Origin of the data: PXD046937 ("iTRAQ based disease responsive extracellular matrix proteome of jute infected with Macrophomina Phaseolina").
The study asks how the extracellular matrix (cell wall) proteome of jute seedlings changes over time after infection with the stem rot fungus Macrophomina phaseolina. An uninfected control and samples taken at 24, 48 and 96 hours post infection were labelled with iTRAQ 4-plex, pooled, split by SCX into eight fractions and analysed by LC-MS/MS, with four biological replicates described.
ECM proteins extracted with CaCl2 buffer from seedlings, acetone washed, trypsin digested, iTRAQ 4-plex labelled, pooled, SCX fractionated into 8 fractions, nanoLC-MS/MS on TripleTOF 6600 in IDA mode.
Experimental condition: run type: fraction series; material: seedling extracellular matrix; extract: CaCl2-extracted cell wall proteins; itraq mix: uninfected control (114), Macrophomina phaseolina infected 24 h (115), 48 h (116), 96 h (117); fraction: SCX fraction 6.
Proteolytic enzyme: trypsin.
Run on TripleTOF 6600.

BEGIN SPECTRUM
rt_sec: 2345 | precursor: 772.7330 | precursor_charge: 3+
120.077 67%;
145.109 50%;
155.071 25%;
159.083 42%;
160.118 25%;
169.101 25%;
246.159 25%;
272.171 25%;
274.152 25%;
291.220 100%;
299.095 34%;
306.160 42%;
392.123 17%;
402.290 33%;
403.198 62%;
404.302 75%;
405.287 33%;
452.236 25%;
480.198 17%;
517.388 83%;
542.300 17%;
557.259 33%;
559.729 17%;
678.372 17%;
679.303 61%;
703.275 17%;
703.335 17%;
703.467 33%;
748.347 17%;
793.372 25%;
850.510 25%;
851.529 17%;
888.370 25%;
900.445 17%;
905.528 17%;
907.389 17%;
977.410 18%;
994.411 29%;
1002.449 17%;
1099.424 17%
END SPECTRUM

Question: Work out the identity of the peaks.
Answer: 291.220 y1 | 517.388 y3 | 404.302 y2 | 403.198 b2 | 679.303 b4 | 145.109 intact tag | 703.467 y4 | 994.411 b7 | 274.152 b1 | 246.159 a1 | 793.372 b5 | 850.510 y5 | 977.410 b7-NH3 | 907.389 b6

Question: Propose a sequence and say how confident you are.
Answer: [iTRAQ4plex]-EEFENNSASSQVFWLLK[iTRAQ4plex]
Match probability: 99%